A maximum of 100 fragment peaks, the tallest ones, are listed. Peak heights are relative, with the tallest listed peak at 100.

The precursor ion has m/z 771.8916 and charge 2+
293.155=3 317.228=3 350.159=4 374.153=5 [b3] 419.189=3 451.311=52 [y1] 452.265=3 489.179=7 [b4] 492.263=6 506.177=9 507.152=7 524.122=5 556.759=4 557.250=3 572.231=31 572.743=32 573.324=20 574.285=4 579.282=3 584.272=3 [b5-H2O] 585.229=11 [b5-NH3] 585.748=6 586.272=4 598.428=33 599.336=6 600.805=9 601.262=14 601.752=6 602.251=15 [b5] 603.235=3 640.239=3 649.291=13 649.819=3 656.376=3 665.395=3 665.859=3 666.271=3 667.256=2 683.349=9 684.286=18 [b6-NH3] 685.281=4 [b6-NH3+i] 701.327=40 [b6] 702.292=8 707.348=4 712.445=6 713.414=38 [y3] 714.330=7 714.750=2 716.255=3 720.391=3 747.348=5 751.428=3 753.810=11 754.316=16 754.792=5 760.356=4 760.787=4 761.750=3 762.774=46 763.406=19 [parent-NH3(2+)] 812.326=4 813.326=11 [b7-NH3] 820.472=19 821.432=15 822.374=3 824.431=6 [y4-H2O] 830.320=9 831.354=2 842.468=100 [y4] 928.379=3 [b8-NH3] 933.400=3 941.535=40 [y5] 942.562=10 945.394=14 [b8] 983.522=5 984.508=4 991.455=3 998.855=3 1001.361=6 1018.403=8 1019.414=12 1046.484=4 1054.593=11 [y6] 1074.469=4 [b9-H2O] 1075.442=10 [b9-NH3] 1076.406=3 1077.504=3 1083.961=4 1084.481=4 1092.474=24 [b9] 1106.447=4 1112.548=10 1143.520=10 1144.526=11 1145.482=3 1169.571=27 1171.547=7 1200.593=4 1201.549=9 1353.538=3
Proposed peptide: NMQDLVEDFK(tmtpro)
Estimated confidence: almost certain, 99%
PTMs: a TMTpro tag on K10; Formula: C61[13C]7H108N14[15N]2O22S; Error: -2.2 ppm; Matched intensity: 42%; Species: Homo sapiens; Neutral mass: 1541.769 Da

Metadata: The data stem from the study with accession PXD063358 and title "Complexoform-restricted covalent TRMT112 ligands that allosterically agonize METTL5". Sample: Homo sapiens. Ramos cells treated with competitors (50 µM, 3 h) then alkyne probes (10 µM, 1 h); lysate click-conjugated to biotin-azide, streptavidin-enriched, on-bead trypsin digest, TMT labelled, fractionated; C18 nanoLC, Orbitrap MS3-based TMT quantification. Experimental condition: strain: Ramos; material: cells; extract: streptavidin enrichment of probe-labelled proteins (protein-directed ABPP); method: TMT multiplex, MS3, Orbitrap; multiplexed conditions: DMSO or competitors FWG-1A, FWG-1B, FWG-2A, FWG-2B (50 µM, 3 h) followed by alkyne probes FWG-3A, FWG-3B, FWG-4A, FWG-4B (10 µM, 1 h); fraction: 04. The proteins underwent trypsin digestion. Peptide fragmentation: CID.